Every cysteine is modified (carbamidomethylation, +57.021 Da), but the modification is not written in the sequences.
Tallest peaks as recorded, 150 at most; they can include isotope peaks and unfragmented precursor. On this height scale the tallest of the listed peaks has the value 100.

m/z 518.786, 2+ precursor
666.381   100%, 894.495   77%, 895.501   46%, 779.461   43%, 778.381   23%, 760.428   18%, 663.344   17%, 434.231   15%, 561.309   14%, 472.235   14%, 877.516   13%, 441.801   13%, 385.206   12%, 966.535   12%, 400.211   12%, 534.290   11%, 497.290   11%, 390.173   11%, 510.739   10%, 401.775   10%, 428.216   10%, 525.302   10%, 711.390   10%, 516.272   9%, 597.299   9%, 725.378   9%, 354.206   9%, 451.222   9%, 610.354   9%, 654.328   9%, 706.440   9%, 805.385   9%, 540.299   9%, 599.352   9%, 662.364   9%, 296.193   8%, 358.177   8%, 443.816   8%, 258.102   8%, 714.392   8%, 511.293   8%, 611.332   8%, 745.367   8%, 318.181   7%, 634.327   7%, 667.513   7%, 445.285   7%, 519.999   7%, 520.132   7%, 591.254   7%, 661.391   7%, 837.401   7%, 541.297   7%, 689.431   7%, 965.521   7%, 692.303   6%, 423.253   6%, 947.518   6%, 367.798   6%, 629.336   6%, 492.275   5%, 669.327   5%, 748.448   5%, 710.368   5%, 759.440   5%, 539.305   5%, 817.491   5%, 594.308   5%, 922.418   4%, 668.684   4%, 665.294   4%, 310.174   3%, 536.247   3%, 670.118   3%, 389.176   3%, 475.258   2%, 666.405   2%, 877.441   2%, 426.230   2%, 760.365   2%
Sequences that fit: {"AADLGVSIYK": "secure"}
Mods: none | Chemical formula: C47H77N11O15 | Calculated mass: 1035.5601 Da | Share of listed intensity explained: 37% | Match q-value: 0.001 | Protein match: 2-oxoacid ferredoxin oxidoreductase Vor (vor, A0A0H3CCR2) | Position in protein: 308-317 | Observed mass: 1035.557 Da | Specificity: one end was not made by the enzyme
What each peak is: 666.381 (y6), 894.495 (y8), 895.501 (y8 isotope), 779.461 (y7), 385.206 (DLGV internal), 428.216 (b5), 258.102 (b3), 965.521 (y9), 423.253 (y3), 947.518 (y9-H2O), 492.275 (y4-H2O), 310.174 (y2)

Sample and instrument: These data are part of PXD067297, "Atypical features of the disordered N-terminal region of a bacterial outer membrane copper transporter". Source species: Caulobacter vibrioides NA1000. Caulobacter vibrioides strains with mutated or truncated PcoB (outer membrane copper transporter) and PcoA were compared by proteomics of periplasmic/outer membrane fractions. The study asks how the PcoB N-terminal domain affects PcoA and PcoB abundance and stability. Experimental condition: strain: NA1000; medium: PYE. For digestion, trypsin was used. The mass spectrometer used for acquisition was timsTOF Pro.